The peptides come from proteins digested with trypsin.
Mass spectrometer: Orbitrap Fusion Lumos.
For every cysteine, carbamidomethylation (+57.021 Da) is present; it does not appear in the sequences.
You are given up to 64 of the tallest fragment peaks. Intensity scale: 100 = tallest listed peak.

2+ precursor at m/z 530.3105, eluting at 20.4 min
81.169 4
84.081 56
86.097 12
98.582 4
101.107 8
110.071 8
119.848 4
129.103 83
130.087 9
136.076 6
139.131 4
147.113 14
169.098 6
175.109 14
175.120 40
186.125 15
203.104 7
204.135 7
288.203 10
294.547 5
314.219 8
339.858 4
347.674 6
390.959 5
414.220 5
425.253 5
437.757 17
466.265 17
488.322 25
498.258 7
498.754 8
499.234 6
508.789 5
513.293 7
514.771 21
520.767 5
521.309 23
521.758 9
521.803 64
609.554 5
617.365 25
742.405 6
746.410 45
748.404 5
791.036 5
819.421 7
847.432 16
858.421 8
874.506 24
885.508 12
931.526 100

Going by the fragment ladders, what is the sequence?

The precursor ion (m/z 530.3105, charge 2+) has a neutral mass of 1058.606 Da.

Series: y; read from: C-terminus; start: water plus a proton (19.018):
y1 175.120: +156.102 = R
y2 288.203: +113.083 = L/I
y4 488.322: +200.119 = a gap that fits L/I + S, or T + V (order open)
y5 617.365: +129.043 = E
y6 746.410: +129.045 = E
y7 874.506: +128.096 = K
y8 931.526: +57.020 = G
Final y -> MH+: 128.09 = K

The b series goes from the N-terminus, and its starting value is a proton (1.007):
b2 186.125: +185.118 = a gap that fits G + K (order open)
b3 314.219: +128.094 = K
b(n) 885.508: +571.289 = a stretch of undetermined residues
From: last b ion; to: whole peptide (MH+ - H2O); difference: 156.10 = R

Result: KGKEE[200.119 Da]LR, incomplete where a mass is shown. Mass does not tell L from I, so L stands for either.

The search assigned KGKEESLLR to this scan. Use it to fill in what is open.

- SL: calculated 200.116, observed 200.119
Total: 1058.608 Da calculated, 1058.606 Da from the precursor.

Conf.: almost certain, 99%
Labelled peaks: y8 at 931.526, precursor-NH3^2 at 521.803, immonium K-NH3 at 84.081, y6 at 746.410, y1 at 175.120, y4 at 488.322, y5 at 617.365, y7 at 874.506, precursor-H2O^2 at 521.309, y8^2 at 466.265, y7^2 at 437.757, b2 at 186.125, immonium L/I at 86.097, b8 at 885.508, y2 at 288.203, a1 at 101.107, b3 at 314.219, b2-NH3 at 169.098, b4-H2O at 425.253